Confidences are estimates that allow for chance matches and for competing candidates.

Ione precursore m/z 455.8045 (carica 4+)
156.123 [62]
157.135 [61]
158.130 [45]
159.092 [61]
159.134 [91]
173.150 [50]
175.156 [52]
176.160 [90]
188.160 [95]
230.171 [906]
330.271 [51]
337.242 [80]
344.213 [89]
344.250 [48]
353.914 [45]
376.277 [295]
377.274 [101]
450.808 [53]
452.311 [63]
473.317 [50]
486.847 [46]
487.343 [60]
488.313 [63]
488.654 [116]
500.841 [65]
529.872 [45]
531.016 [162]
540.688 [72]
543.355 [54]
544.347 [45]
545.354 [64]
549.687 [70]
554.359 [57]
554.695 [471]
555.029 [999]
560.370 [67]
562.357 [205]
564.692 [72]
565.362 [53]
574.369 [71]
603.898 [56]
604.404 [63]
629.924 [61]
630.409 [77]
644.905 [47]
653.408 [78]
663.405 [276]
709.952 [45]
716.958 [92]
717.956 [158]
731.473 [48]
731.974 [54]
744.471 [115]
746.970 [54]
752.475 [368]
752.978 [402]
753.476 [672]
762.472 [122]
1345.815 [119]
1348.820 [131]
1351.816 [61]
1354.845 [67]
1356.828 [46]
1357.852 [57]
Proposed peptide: (+229.16)-NK(+229.16)K(+229.16)VTWK(+229.16)
P(correct): 99%
Modifications: a TMT 6/10/11-plex tag on the N-terminus, a TMT 6/10/11-plex tag on K2, a TMT 6/10/11-plex tag on K3 and a TMT 6/10/11-plex tag on K7 | Elemental formula: C74[13C]16H150N16[15N]4O18 | Theoretical neutral mass: 1819.1855 Da | Precursor error: +1.9 ppm | Matched intensity: 26% | Cleavages seen: 6 of 6 | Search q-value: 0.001 | Source protein: Lupus La protein homolog (Ssb, P32067) | Residues whose order the peaks leave open: none
Peaks accounted for: imm W = 159.092 | tag ion = 230.171 | b1 = 344.213 | y1 = 376.277 | b3²⁺ = 529.872 | y2-H2O = 544.347 | y5²⁺ = 560.370 | y2 = 562.357 | b5²⁺ = 629.924 | y3 = 663.405 | y4 = 762.472

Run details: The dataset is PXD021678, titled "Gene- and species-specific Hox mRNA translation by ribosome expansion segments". The sample originates from Mus musculus. The sample: strain: C3H/10T1/2; material: cell lysate; extract: 4xS1m aptamer RNA pulldown, RNase A eluate. Digestion enzyme: trypsin. Tandem mass spectra were obtained on LTQ Orbitrap Elite by means of HCD fragmentation.